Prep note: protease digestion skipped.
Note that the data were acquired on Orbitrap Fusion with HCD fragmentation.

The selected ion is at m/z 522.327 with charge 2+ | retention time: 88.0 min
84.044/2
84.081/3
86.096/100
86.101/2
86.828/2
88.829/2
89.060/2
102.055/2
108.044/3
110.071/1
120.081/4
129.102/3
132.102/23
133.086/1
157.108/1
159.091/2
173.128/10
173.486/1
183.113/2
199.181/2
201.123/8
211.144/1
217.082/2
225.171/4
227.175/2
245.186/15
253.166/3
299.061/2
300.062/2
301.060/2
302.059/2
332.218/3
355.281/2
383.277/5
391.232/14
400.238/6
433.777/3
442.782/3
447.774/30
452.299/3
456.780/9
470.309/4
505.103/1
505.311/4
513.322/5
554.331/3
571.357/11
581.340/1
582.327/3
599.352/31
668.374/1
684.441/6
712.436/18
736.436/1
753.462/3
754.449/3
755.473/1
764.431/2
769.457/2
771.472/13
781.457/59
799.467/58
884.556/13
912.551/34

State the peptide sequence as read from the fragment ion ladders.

Precursor: m/z 522.327; charge: 2+; neutral mass: 1042.639 Da.

We read the y series from the C-terminus, starting from water plus a proton (19.018):
y1 132.102: +113.084 = L/I
y2 245.186: +113.084 = L/I
y3 332.218: +87.032 = S
Step from the last y ion to MH+: 711.43 = an unassigned stretch

In the b series, reading runs from the N-terminus and begins at a proton (1.007):
b(n) 383.277: +382.270 = an unassigned stretch
b(n) 470.309: +87.032 = S
b(n) 599.352: +129.043 = E
b(n) 712.436: +113.084 = L/I
b(n) 799.467: +87.031 = S
b(n) 912.551: +113.084 = L/I
Spacing between the final b ion and MH+ minus water: 113.09 = L/I

These singly charged ions give only part of the sequence: <gap 382.270>SELSLL. L = Leu or Ile.

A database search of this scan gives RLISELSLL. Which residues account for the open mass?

- RLI: calculated 382.269, observed 382.270
Whole peptide: calculated 1042.639 Da, measured 1042.639.

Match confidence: 99%
Ions assigned:
ion	m/z
imm. E-H2O	84.044
imm. L/I	86.096
imm. E	102.055
y1	132.102
internal IS-CO	173.128
internal IS-H2O	183.113
internal IS	201.123
internal SE	217.082
y2-H2O	227.175
y2	245.186
b2-NH3	253.166
y3	332.218
a3	355.281
b3	383.277
b7-H2O 2+	391.232
b7 2+	400.238
b8-H2O 2+	447.774
b4-H2O	452.299
b8 2+	456.780
b4	470.309
parent-H2O 2+	513.322
a5	571.357
b5-H2O	581.340
b5-NH3	582.327
b5	599.352
a6	684.441
b6	712.436
a7	771.472
b7-H2O	781.457
b7	799.467
a8	884.556
b8	912.551